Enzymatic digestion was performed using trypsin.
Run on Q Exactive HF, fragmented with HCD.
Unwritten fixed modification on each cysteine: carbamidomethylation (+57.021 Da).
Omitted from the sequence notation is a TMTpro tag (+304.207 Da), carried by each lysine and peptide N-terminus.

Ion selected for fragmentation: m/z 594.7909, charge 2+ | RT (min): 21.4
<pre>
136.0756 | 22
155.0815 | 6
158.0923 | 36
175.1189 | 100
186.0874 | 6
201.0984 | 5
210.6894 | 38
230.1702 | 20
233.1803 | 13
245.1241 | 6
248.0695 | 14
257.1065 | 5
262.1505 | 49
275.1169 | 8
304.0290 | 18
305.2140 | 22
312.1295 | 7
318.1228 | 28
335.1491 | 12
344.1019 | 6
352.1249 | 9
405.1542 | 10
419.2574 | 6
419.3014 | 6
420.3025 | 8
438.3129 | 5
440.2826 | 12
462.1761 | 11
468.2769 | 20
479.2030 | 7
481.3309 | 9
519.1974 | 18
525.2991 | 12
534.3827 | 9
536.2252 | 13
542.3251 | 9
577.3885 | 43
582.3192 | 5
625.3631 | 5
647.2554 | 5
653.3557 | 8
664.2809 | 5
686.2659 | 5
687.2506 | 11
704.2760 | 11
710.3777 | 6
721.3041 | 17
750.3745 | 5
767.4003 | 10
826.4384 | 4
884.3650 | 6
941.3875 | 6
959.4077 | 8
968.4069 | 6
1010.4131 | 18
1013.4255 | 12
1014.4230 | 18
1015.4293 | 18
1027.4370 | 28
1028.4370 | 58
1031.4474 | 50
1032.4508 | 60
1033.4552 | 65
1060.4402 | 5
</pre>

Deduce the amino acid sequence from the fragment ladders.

The 2+ precursor at m/z 594.7909 corresponds to a neutral mass of 1187.567 Da.

Here is the y series, read from the C-terminus and starting from water plus a proton (19.018):
y1 175.1189: +156.1011 = R
y2 335.1491: +160.0302 = C(+57.02)
y4 479.2030: +144.0539 = a gap, perhaps G + S
y5 536.2252: +57.0222 = G
y6 664.2809: +128.0557 = Q
y7 721.3041: +57.0232 = G
The whole peptide (MH+) lies 467.27 above the last y ion, matching Y with the terminal +304.21

Here is the b series, read from the N-terminus and starting from a proton (1.007):
b1 468.2769: +467.2696 = Y with the terminal +304.21
b2 525.2991: +57.0222 = G
b3 653.3557: +128.0566 = Q
b4 710.3777: +57.0220 = G
b5 767.4003: +57.0226 = G
From: last b ion; to: whole peptide (MH+ - H2O); difference: 403.16 = residues left unassigned

b 767.4003 plus y 335.1491 differs from the neutral mass plus two protons by 87.03 = S

The matched sequence, YGQGGSCR, has a theoretical mass of 1187.568 Da.

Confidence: confident
Identified fragments:
  136.0756 imm(Y)
  158.0923 y(1)-NH3
  175.1189 y(1)
  305.2140 cleaved tag
  318.1228 y(2)-NH3
  335.1491 y(2)
  405.1542 y(3)-NH3
  440.2826 a(1)
  462.1761 y(4)-NH3
  468.2769 b(1)
  479.2030 y(4)
  519.1974 y(5)-NH3
  525.2991 b(2)
  536.2252 y(5)
  625.3631 a(3)
  647.2554 y(6)-NH3
  653.3557 b(3)
  664.2809 y(6)
  704.2760 y(7)-NH3
  710.3777 b(4)
  721.3041 y(7)
  750.3745 b(5)-NH3
  767.4003 b(5)